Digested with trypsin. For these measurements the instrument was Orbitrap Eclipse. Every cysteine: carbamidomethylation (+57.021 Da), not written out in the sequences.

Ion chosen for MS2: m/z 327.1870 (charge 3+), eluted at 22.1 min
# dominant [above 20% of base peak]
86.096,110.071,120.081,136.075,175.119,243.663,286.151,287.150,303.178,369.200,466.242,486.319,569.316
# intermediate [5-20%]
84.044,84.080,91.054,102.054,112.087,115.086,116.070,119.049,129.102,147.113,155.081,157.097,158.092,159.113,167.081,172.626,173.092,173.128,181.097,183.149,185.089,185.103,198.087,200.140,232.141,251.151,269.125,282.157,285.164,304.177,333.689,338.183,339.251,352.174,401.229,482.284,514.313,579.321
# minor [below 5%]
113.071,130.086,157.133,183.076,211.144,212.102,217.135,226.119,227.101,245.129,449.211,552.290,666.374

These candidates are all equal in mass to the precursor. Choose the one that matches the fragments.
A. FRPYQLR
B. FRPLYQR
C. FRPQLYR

Candidate B: FRPLYQR. The number of matched b and y ions is 4 for A, 7 for B and 5 for C.

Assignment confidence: high, 99%
What each peak is: 84.044 [imm(Q-NH3)]; 86.096 [imm(L/I)]; 112.087 [imm(R-NH3)]; 120.081 [imm(F)]; 136.075 [imm(Y)]; 158.092 [y1-NH3]; 175.119 [y1]; 183.149 [internal-PL-CO]; 211.144 [internal-PL]; 286.151 [y2-NH3]; 287.150 [b2-NH3]; 303.178 [y2]; 304.177 [b2]; 401.229 [b3]; 449.211 [y3-NH3]; 466.242 [y3]; 486.319 [a4]; 514.313 [b4]; 579.321 [y4]